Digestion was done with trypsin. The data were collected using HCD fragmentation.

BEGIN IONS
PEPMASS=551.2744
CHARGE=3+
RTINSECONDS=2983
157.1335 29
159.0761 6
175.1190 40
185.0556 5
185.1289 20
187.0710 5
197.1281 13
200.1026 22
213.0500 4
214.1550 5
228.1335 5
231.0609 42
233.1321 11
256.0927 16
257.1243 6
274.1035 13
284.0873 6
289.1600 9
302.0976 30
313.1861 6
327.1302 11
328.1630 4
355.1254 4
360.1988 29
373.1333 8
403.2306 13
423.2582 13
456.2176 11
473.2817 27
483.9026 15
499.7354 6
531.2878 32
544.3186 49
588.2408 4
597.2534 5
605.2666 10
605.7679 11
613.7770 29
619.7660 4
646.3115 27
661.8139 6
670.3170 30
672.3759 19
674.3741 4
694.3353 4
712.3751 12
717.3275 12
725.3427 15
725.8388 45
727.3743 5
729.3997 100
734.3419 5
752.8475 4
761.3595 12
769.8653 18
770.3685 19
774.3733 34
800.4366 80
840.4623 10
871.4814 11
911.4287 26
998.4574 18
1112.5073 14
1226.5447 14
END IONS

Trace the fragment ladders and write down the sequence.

The 3+ precursor at m/z 551.2744 corresponds to a neutral mass of 1650.801 Da.

y ions: C-terminus first, starting mass water plus a proton (19.018):
y1 175.1190: +156.1012 = R
y3 403.2306: +228.1116 = a gap (could be D + L/I, or E + V, or M + P, in either order)
y4 531.2878: +128.0572 = Q
y5 646.3115: +115.0237 = D
y6 774.3733: +128.0618 = Q
y7 911.4287: +137.0554 = H
y8 998.4574: +87.0287 = S
y9 1112.5073: +114.0499 = N
y10 1226.5447: +114.0374 = N
Remaining mass between the last y ion and MH+: 425.26 = a gap that this step does not resolve

b series from the N-terminal end, starting value H+ (1.007):
b2 185.1289: +184.1216 = a gap (could be A + L/I, in either order)
b3 313.1861: +128.0572 = Q

Joining the ladders at b 313.1861 and y 1226.5447: 113.09 = L/I

What the steps support is [184.1216 Da]QLNNSHQDQ[228.1116 Da]R; they leave the rest open. L is written for L/I.

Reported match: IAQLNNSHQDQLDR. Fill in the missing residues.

IA weighs 184.121, for the gap of 184.1216.
LD weighs 228.111, for the gap of 228.1116.
Whole peptide: calculated 1650.807 Da, measured 1650.801.

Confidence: 99%
Explained peaks:
- y1, 175.1190
- y3, 403.2306
- y4, 531.2878
- y5, 646.3115
- y6, 774.3733
- y7, 911.4287
- y7 2+, 456.2176
- y8, 998.4574
- y8 2+, 499.7354
- y9, 1112.5073
- y10, 1226.5447
- y10 2+, 613.7770
- y11 2+, 670.3170
- y12 2+, 734.3419
- y13 2+, 769.8653
- b2, 185.1289
- b3, 313.1861
- y10-NH3 2+, 605.2666
- y11-NH3 2+, 661.8139
- y12-H2O 2+, 725.3427
- y12-NH3 2+, 725.8388
- y13-NH3 2+, 761.3595
- a2, 157.1335
- internal AQ, 200.1026
- internal LN, 228.1335
- y10-NH3 2+ M+1, 605.7679
- y13 2+ M+1, 770.3685